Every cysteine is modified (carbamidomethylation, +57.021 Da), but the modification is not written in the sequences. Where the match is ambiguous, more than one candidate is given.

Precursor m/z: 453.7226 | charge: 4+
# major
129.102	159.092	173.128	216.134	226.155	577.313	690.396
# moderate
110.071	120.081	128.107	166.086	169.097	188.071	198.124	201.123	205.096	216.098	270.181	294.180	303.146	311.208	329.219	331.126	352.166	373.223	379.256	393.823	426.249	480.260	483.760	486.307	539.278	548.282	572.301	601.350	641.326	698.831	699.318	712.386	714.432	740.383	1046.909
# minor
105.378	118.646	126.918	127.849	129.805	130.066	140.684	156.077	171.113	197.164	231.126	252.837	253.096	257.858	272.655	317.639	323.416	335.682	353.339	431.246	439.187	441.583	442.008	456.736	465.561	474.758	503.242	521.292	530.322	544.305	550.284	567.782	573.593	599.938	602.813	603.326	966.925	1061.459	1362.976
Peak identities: 110.071 is immonium H | 120.081 is immonium F | 159.092 is immonium W | 166.086 is y1 | 173.128 is a2 | 201.123 is b2 | 303.146 is y2 | 331.126 is internal-TND | 426.249 is y7^2 | 431.246 is y3 | 474.758 is y8-H2O^2 | 483.760 is y8^2 | 539.278 is y9-H2O^2 | 548.282 is y9^2 | 601.350 is y5 | 641.326 is y10^2 | 698.831 is y11^2 | 699.318 is b6-H2O | 714.432 is y6
Match: SLTNDWEDHLAVKHF
Posterior probability: 99%
Modified residues: none
Precursor error: -1.4 ppm
Share of listed intensity explained: 32%
Cleavages seen: 11 of 14

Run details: The biological material was derived from Homo sapiens. Fragment ions were generated by HCD.